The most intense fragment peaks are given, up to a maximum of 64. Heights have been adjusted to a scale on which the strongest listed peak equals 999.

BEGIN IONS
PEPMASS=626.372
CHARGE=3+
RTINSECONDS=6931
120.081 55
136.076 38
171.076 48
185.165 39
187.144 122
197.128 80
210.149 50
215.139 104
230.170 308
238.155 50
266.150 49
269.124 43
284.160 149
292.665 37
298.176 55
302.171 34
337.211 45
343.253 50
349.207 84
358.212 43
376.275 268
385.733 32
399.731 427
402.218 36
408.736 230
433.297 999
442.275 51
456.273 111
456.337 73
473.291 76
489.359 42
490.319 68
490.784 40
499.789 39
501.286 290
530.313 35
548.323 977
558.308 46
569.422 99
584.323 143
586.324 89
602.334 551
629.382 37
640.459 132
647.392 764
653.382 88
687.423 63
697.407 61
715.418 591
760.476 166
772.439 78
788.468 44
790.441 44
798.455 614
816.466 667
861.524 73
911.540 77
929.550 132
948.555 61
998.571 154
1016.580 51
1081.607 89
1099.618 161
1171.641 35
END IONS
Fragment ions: 376.275 [y1 +K(+229.16)], 433.297 [y2 +G], 548.323 [y3 +D], 647.392 [y4 +V], 760.476 [y5 +L], 861.524 [y6 +T], 948.555 [y7 +S], 402.218 [b2 +(+229.16)-DG], 501.286 [b3 +V], 602.334 [b4 +T], 715.418 [b5 +L], 816.466 [b6 +T], 929.550 [b7 +L], 1016.580 [b8 +S], 530.313 [y3-H2O], 266.150 [y3-NH3^2], 629.382 [y4-H2O], 584.323 [b4-H2O], 697.407 [b5-H2O], 798.455 [b6-H2O], 911.540 [b7-H2O], 998.571 [b8-H2O], 1099.618 [b9-H2O], 473.291 [a3], 687.423 [a5], 788.468 [a6], 187.144 [internal-TL-CO], 197.128 [internal-TL-H2O], 215.139 [internal-TL], 284.160 [internal-TLS-H2O], 302.171 [internal-TLS], 230.170 [whole tag]
Peptide call: (+229.16)-DGVTLTLSTLVDGK(+229.16) [99%]
PTMs: a TMT 6/10/11-plex tag on the N-terminus and a TMT 6/10/11-plex tag on K14 | Calculated mass: 1876.0923 Da | Explained intensity: 76% | Cleavages seen: 12 of 13 | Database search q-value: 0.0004 | Protein: Voltage-dependent anion-selective channel (porin, Q94920) | Species: Drosophila melanogaster | Measured neutral mass: 1876.094 Da | Order taken from the database: D1-G2

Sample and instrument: Taxonomy: Drosophila melanogaster. Recorded for this sample: run type: fraction series; strain: w1118; material: thorax (skeletal muscle), male; mixed conditions: age 1 week and 8 weeks; fraction: 8. Enzyme used for proteolysis: trypsin. The measurements used Orbitrap Fusion as the mass spectrometer and HCD for fragmentation.